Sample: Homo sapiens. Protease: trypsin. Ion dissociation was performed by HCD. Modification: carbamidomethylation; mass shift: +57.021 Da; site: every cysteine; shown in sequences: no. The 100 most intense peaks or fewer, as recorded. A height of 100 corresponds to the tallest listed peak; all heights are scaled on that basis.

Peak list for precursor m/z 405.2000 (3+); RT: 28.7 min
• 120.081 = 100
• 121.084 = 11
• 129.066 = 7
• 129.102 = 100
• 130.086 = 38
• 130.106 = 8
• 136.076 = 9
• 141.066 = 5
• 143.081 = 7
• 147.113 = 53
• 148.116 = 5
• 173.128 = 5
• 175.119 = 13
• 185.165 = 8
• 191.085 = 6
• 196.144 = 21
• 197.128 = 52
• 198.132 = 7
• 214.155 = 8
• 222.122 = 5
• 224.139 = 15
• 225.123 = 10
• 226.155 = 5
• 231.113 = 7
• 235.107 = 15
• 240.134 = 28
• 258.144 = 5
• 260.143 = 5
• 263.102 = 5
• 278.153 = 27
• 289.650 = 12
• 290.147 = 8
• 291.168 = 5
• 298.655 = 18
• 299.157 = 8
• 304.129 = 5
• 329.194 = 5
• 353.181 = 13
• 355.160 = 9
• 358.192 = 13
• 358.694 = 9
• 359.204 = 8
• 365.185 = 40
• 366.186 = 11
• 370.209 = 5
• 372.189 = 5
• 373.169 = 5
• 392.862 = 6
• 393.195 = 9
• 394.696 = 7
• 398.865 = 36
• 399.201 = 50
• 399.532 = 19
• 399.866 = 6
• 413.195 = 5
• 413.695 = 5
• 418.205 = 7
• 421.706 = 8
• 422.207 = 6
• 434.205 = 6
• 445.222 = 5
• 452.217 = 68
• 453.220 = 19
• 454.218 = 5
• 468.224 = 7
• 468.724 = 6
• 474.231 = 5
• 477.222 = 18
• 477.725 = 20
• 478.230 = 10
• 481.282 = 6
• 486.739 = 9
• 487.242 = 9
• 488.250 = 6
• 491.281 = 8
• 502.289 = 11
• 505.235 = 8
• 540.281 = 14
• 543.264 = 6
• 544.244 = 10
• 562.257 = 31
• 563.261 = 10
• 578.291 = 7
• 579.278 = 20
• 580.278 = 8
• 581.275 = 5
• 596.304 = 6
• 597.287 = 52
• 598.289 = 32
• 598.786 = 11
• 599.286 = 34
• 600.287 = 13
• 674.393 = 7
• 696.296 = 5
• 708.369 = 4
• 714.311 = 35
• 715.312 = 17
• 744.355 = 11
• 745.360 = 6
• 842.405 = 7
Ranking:
  QLEKDFSSMK as its M+1 isotope | probable
Modifications: none | Formula: C52H85N13O18S | From protein: Large ribosomal subunit protein uL3 (RPL3, P39023) | Protein positions: 145-154 | Protein's organism: Homo sapiens | Observed mass: 1212.578 Da (M+1 peak) | Stretches of unproven order: Q1-E3
Labelled peaks: 120.081 -> imm(F), 121.084 -> imm(F) isotope, 129.102 -> y1-H2O, 130.086 -> y1-NH3, 130.106 -> y1-H2O isotope, 147.113 -> y1, 148.116 -> y1 isotope, 214.155 -> a2, 224.139 -> b2-H2O, 225.123 -> b2-NH3, 235.107 -> FS internal, 240.134 -> EK-H2O internal, 258.144 -> EK internal, 260.143 -> y2-H2O, 263.102 -> DF internal, 278.153 -> y2, 298.655 -> b5-H2O++, 299.157 -> b5-H2O++ isotope, 353.181 -> b3-H2O, 355.160 -> EKD-H2O internal, 365.185 -> y3, 366.186 -> y3 isotope, 372.189 -> b6-H2O++, 373.169 -> EKD internal, 398.865 -> parent-H2O+++, 399.201 -> parent-H2O+++ isotope, 399.532 -> parent-H2O+++ 2nd isotope, 399.866 -> parent-H2O+++ 3rd isotope, 413.195 -> y7-NH3++, 413.695 -> y7-NH3++ isotope, 421.706 -> y7++, 422.207 -> y7++ isotope, 434.205 -> y4-H2O, 452.217 -> y4, 453.220 -> y4 isotope, 468.224 -> b8++, 468.724 -> b8++ isotope, 477.222 -> y8-H2O++, 477.725 -> y8-H2O++ isotope, 478.230 -> KDFS internal, 596.304 -> b5-H2O, 597.287 -> b5-NH3, 598.289 -> b5-NH3 isotope, 599.286 -> y5, 600.287 -> y5 isotope, 696.296 -> y6-H2O, 714.311 -> y6, 715.312 -> y6 isotope, 744.355 -> b6-NH3, 745.360 -> b6-NH3 isotope, 842.405 -> y7